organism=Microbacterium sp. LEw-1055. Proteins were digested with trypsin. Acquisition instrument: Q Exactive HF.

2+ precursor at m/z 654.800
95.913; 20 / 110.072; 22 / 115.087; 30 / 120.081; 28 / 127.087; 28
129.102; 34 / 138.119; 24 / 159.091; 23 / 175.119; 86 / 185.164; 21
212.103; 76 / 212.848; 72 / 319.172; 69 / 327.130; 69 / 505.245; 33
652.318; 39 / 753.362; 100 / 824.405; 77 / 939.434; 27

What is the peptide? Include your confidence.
{"TGPNDATFWSGR": "very high, 99%"}

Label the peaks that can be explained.
120.081 [imm(F)] | 159.091 [imm(W)] | 175.119 [y1] | 212.103 [int(PN)] | 319.172 [y3] | 327.130 [int(PND)] | 505.245 [y4] | 652.318 [y5] | 753.362 [y6] | 824.405 [y7] | 939.434 [y8]

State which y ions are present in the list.
y1, y3, y4, y5, y6, y7 and y8.